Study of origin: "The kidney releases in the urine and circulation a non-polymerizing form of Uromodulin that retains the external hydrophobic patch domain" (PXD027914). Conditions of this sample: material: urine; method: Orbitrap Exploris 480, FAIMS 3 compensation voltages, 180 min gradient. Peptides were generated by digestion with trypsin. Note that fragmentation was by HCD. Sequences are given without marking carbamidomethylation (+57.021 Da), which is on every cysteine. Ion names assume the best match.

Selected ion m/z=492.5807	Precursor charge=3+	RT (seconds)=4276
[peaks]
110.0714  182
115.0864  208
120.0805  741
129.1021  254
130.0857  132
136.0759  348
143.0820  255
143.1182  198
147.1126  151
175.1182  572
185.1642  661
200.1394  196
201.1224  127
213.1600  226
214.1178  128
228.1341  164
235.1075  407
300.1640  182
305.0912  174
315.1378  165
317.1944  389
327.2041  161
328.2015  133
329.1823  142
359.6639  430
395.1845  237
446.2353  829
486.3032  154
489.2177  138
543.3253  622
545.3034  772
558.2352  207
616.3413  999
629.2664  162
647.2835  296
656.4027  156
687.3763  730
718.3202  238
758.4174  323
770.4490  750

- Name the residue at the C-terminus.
  That is arginine (R).

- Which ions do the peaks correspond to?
  175.1182 y1, 317.1944 y3, 446.2353 y4, 545.3034 y5, 616.3413 y6, 687.3763 y7, 758.4174 y8, 305.0912 b3, 489.2177 b5, 647.2835 b7, 718.3202 b8, 300.1640 y3-NH3, 558.2352 b6-H2O, 629.2664 b7-H2O, 115.0864 AA-CO internal, 143.0820 AA internal, 214.1178 AAA internal, 329.1823 SGIA internal

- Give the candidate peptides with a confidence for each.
    CSGIASAAAAAVEAAR (0.99)

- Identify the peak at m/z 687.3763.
  The ion observed at m/z 687.3763 is y7. It represents the last 7 residues (AAVEAAR), charge 1+.